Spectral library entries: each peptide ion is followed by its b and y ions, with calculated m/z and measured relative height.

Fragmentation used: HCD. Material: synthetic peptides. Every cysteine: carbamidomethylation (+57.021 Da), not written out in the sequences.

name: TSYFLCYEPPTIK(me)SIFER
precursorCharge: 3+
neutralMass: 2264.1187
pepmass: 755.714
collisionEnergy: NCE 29
# Product m/z,Relative,ion
175.119,0.030,y1
189.087,0.070,b2
352.150,0.130,b3
499.219,0.090,b4
552.824,0.030,y9^2
601.351,1.000,y10^2
612.303,0.030,b5
651.346,0.030,y5
665.872,0.170,y11^2
747.404,0.360,y12^2
793.457,0.030,y6
827.419,0.920,y13^2
883.961,0.590,y14^2
957.495,0.290,y15^2
1039.027,0.080,y16^2
1082.543,0.010,y17^2
1104.641,0.050,y9
1201.694,0.220,y10
1330.737,0.010,y11
1493.800,0.010,y12
END

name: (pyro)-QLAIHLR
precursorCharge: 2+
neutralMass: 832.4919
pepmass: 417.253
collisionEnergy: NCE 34
# Product m/z,Relative,ion
175.119,0.270,y1
225.123,0.040,b2
269.677,0.140,y4^2
288.203,0.360,y2
296.160,0.050,b3
305.195,0.090,y5^2
409.245,0.020,b4
425.262,1.000,y3
538.346,0.240,y4
546.303,0.040,b5
609.383,0.260,y5
END

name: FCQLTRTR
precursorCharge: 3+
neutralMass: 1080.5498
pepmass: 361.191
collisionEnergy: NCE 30
# Product m/z,Relative,ion
175.119,0.110,y1
267.161,0.020,y4^2
276.167,0.060,y2
308.106,0.020,b2
323.703,0.090,y5^2
387.733,0.400,y6^2
467.748,1.000,y7^2
533.315,0.020,y4
646.399,0.020,y5
END

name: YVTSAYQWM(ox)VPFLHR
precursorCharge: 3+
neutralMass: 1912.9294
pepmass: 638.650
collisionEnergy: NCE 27
# Product m/z,Relative,ion
175.119,0.060,y1
263.139,0.330,b2
312.178,0.090,y2
335.195,0.070,y5^2
364.187,0.040,b3
425.262,0.040,y3
551.287,0.070,y8^2
572.330,0.030,y4
615.316,0.050,y9^2
669.383,0.560,y5
696.848,0.150,y10^2
732.366,0.120,y11^2
768.452,0.120,y6
775.882,0.160,y12^2
826.406,1.000,y13^2
875.940,0.060,y14^2
915.487,0.110,y7
1101.566,0.150,y8
1229.625,0.050,y9
END

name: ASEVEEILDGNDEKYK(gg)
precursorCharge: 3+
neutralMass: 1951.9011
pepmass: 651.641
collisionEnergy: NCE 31
# Product m/z,Relative,ion
131.081,0.350,y1^2
159.076,0.470,b2
261.156,0.570,y1
288.119,0.600,b3
387.187,0.250,b4
398.695,0.030,y5^2
424.219,0.510,y2
455.717,0.050,y6^2
484.228,0.060,y7^2
516.230,0.150,b5
541.741,0.130,y8^2
552.314,0.370,y3
598.283,0.200,y9^2
645.273,0.350,b6
654.825,0.160,y10^2
681.357,0.470,y4
719.346,0.060,y11^2
758.357,0.200,b7
783.868,0.090,y12^2
796.384,0.500,y5
833.402,0.090,y13^2
871.441,0.070,b8
897.923,0.050,y14^2
910.427,0.260,y6
967.448,0.670,y7
1082.475,1.000,y8
1195.559,0.490,y9
1308.643,0.070,y10
1437.686,0.030,y11
END

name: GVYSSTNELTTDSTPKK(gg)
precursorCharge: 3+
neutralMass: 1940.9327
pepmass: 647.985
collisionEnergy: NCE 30
# Product m/z,Relative,ion
157.097,0.250,b2
243.655,0.010,y3^2
261.156,0.190,y1
320.160,0.120,b3
389.251,0.070,y2
407.193,0.040,b4
445.733,0.040,y7^2
486.303,1.000,y3
496.256,0.030,y8^2
587.351,0.160,y4
674.383,0.340,y5
709.315,0.020,b7
724.865,0.040,y12^2
768.381,0.070,y13^2
789.410,0.390,y6
811.897,0.080,y14^2
838.358,0.080,b8
890.458,0.450,y7
893.429,0.100,y15^2
991.505,0.590,y8
1052.490,0.020,b10
1104.589,0.210,y9
1233.632,0.080,y10
1347.675,0.050,y11
END

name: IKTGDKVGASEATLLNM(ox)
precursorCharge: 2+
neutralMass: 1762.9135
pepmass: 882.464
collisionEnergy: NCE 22
# Product m/z,Relative,ion
280.096,1.000,y2
393.180,0.500,y3
686.378,0.250,b14^2
742.920,0.500,b15^2
799.941,1.000,b16^2
1371.748,0.250,b14
1484.832,0.500,b15
END

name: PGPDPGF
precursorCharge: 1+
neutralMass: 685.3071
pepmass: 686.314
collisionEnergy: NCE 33
# Product m/z,Relative,ion
155.081,0.200,b2
223.108,0.010,y2
252.134,0.050,b3
320.160,0.590,y3
367.161,1.000,b4
435.187,0.050,y4
464.214,0.020,b5
521.235,0.030,b6
532.240,0.080,y5
589.262,0.080,y6
END

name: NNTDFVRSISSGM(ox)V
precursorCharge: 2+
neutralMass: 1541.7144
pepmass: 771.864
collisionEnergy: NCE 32
# Product m/z,Relative,ion
118.086,0.100,y1
229.093,1.000,b2
265.122,0.590,y2
322.143,0.280,y3
330.141,0.180,b3
409.175,0.170,y4
445.168,0.210,b4
496.207,0.210,y5
592.236,0.080,b5
847.406,0.210,b7
852.424,0.360,y8
934.438,0.270,b8
951.493,0.240,y9
1047.522,0.450,b9
1098.561,0.360,y10
1134.554,0.450,b10
1213.588,0.350,y11
1221.586,0.220,b11
1278.607,0.530,b12
1314.636,0.440,y12
END

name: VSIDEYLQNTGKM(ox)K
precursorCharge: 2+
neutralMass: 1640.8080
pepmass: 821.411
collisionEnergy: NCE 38
# Product m/z,Relative,ion
147.113,0.160,y1
187.108,1.000,b2
294.148,0.590,y2
300.192,0.040,b3
415.219,0.230,b4
422.243,0.140,y3
468.253,0.040,y8^2
479.265,0.430,y4
544.261,0.120,b5
614.306,0.060,y10^2
671.819,0.050,y11^2
694.355,0.430,y6
822.414,0.490,y7
935.498,0.480,y8
1098.561,0.200,y9
1227.604,0.090,y10
1342.631,0.210,y11
END